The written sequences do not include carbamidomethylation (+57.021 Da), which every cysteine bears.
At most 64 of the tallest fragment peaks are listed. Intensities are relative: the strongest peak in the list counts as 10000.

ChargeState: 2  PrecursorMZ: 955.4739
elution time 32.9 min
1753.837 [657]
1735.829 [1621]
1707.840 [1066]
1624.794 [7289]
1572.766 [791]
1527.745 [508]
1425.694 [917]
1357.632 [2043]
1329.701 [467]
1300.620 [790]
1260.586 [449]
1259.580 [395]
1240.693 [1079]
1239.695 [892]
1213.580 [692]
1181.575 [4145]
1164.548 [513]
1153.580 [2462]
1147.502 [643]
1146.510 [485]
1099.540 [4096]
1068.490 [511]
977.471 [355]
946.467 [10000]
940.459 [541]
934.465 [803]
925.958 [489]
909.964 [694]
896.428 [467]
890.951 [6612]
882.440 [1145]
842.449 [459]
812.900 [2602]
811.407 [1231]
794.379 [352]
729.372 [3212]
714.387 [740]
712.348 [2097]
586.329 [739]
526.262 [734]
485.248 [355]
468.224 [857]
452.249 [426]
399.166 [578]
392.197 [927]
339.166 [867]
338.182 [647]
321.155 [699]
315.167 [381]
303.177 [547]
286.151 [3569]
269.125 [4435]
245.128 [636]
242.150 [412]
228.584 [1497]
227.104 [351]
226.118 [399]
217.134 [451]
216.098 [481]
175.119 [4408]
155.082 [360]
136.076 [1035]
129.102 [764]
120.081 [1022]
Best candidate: ERPGLGSNPCIPFFYR
Confidence: 0.99
Competing matches: none close
Modifications: only the fixed ones
Calculated mass: 1908.9305 Da
Explained intensity: 82%
Cleavages seen: 12 of 15
Source protein: Golgin subfamily A member 2 (GOLGA2, Q08379)
Neutral mass: 1908.933 Da
Peaks accounted for: 175.12 [y1] | 338.18 [y2] | 485.25 [y3] | 729.37 [y5] | 842.45 [y6] | 1099.54 [y8] | 1213.58 [y9] | 1300.62 [y10] | 1357.63 [y11] | 1527.75 [y13] | 1624.79 [y14] | 812.90 [y14++] | 890.95 [y15++] | 286.15 [b2] | 811.41 [b8] | 1068.49 [b10] | 1181.58 [b11] | 1425.69 [b13] | 1572.77 [b14] | 1735.83 [b15] | 321.16 [y2-NH3] | 468.22 [y3-NH3] | 712.35 [y5-NH3] | 882.44 [y15-NH3++] | 269.13 [b2-NH3] | 794.38 [b8-NH3] | 1164.55 [b11-NH3] | 1153.58 [a11] | 1707.84 [a15] | 946.47 [parent-H2O++] | 155.08 [internal PG] | 217.13 [internal PF-CO] | 245.13 [internal PF] | 315.17 [internal GLGS] | 392.20 [internal PFF] | 526.26 [internal PGLGSN] | 120.08 [imm. F] | 136.08 [imm. Y]

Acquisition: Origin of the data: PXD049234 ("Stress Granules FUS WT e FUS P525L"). Biological source: Homo sapiens. Sample conditions: material: stress granule immunoprecipitate; genotype: FUS P525L; treatment: anti-GFP pull-down (GFP-G3BP1); stress: sodium arsenite 0.5 mM. Cleavage enzyme: trypsin. Which instrument and fragmentation? Orbitrap Exploris 480 and HCD.